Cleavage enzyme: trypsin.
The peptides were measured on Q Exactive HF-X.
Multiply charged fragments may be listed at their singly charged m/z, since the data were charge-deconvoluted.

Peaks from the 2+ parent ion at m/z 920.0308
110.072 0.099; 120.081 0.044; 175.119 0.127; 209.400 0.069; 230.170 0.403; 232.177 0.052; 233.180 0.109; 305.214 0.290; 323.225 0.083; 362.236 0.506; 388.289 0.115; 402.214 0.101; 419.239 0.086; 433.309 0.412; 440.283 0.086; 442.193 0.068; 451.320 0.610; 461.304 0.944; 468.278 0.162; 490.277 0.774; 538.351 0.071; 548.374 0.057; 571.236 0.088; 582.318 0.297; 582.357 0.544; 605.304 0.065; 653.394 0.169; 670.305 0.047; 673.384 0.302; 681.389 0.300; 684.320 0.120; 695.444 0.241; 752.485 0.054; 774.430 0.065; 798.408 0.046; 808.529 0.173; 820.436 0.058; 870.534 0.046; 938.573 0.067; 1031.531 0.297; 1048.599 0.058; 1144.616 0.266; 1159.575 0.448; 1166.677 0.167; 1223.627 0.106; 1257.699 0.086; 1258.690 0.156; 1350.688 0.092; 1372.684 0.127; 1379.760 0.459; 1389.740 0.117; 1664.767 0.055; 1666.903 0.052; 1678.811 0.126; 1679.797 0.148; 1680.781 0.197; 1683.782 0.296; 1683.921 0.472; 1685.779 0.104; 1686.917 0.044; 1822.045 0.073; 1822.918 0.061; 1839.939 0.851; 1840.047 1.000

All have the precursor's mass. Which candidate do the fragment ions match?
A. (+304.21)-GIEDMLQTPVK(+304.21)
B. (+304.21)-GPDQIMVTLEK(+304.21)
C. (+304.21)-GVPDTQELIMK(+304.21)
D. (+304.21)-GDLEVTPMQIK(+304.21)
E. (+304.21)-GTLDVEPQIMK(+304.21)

Selected: C, (+304.21)-GVPDTQELIMK(+304.21). Per candidate, the matched b and y ions number 2 for A, 2 for B, 12 for C, 2 for D and 6 for E.

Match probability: 99%
Fragment ions: 451.320: y1 +K(+304.21), 582.357: y2 +M, 695.444: y3 +I, 808.529: y4 +L, 1166.677: y7 +TQE, 362.236: b1 +(+304.21)-G, 461.304: b2 +V, 673.384: b4 +PD, 774.430: b5 +T, 1031.531: b7 +QE, 1144.616: b8 +L, 1257.699: b9 +I, 1048.599: y6-NH3, 433.309: a2, 442.193: internal PDTQ, 571.236: internal PDTQE, 684.320: internal PDTQEL, 305.214: cleaved tag